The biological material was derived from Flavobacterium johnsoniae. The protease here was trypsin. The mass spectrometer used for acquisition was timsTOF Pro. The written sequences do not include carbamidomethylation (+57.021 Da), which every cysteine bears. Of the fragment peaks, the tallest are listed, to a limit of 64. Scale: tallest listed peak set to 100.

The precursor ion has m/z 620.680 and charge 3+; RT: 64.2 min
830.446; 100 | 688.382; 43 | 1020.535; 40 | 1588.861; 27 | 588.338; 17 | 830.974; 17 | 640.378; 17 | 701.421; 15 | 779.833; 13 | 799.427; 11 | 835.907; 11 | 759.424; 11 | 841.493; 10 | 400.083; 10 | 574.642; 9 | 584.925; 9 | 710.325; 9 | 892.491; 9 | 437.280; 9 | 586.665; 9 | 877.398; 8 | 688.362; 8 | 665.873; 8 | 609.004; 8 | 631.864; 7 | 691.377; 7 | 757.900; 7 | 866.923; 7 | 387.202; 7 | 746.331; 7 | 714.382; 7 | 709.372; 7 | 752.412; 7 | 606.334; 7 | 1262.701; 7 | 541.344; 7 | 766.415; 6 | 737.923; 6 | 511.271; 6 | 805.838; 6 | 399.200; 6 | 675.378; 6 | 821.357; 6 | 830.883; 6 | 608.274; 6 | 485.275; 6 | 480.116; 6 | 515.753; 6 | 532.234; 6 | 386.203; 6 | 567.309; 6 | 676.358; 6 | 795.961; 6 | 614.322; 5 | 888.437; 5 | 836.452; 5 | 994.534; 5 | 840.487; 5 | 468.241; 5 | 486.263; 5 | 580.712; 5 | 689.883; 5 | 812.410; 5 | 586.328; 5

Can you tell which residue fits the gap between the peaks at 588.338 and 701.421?
For a gap of 113.083, the match is leucine or isoleucine (L/I), with residue mass 113.084.

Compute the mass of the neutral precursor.
Neutral mass = 3 × (m/z − 1.00728) = 1859.018 Da.

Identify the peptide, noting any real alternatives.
{"SIANVNKLN[+0.9840]GFLVDQVK": 0.95}

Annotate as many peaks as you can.
386.203 [b4+] | 399.200 [internal-ANVN] | 468.241 [b5-NH3+] | 485.275 [b5+] | 567.309 [y10++] | 588.338 [y5+] | 688.382 [y12++] | 701.421 [y6+] | 737.923 [y13++] | 799.427 [b15-NH3++] | 830.446 [y15++] | 840.487 [b8+] | 994.534 [b10-H2O+] | 1020.535 [y9+] | 1588.861 [y14+]

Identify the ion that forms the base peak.
The peak at m/z 830.446 is the ion y15++, which here means the last 15 residues (ANVNKLNGFLVDQVK), charge 2+.

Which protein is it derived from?
Thrombospondin type 3 repeat-containing protein (SAMN05444388_10561, A0A1M5NM96), residues 123 to 139.

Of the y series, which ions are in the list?
y5, y6, y9, y10, y12, y13, y14 and y15.